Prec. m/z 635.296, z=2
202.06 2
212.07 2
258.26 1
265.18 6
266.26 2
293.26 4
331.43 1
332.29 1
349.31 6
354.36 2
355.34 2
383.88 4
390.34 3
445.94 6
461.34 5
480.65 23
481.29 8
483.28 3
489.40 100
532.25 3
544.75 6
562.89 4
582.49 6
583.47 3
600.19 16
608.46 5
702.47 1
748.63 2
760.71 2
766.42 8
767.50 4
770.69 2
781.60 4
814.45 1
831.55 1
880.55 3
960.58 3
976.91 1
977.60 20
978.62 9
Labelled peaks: 461.34 = y4, 532.25 = y5 +A, 766.42 = y7 +HP, 383.88 = y7^2, 977.60 = y9 +PN, 489.40 = y9^2, 293.26 = b2 +YE, 748.63 = y7-H2O, 960.58 = y9-NH3, 480.65 = y9-H2O^2, 265.18 = a2, 767.50 = y7+i, 978.62 = y9+i
Putative IDs:
- YEPNHPAANEK: 0.99
Modified residues: none | Formula: C55H80N16O19 | Intensity explained: 67% | Backbone bonds with an ion: 4 of 10 | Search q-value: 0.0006

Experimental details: The protease used was trypsin. Note that the instrument was LTQ Orbitrap Velos. Fragment masses are of low resolution, good to about 0.5 m/z.